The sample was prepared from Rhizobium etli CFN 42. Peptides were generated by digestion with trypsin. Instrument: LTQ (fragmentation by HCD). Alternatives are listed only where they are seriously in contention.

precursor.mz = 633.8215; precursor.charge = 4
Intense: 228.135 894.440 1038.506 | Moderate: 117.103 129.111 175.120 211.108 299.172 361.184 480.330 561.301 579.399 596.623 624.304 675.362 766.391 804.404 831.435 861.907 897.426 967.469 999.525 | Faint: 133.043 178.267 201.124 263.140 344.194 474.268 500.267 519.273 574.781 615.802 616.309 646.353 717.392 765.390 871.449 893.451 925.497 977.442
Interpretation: RPLLVC[Carbamidomethyl]ADESVHHTGDLASLADR
Conf.: very likely, 90%
Modified residues: carbamidomethylation on C6; Theoretical neutral mass: 2531.2551 Da; Precursor error: +0.7 ppm; Protein match: Dipeptide epimerase (RHE_CH02350, Q2K7Q6); Order taken from the database: R1-L4, E9-D16, L17-A18, A21-D22
Peaks accounted for: 133.043: imm(C(cam)) | 175.120: y1 | 361.184: y3 | 474.268: y4 | 480.330: b4 | 561.301: y5 | 579.399: b5 | 596.623: b16+++ | 861.907: y16++ | 897.426: y17++ | 925.497: b8 | 977.442: y18++
Probably mixed in: VQAYEGVC[Carbamidomethyl]IAR, 2+, precursor 633.32. Ions: 228.135: b2 | 299.172: b3 | 519.273: y4 | 675.362: y6 | 804.404: y7 | 967.469: y8 | 1038.506: y9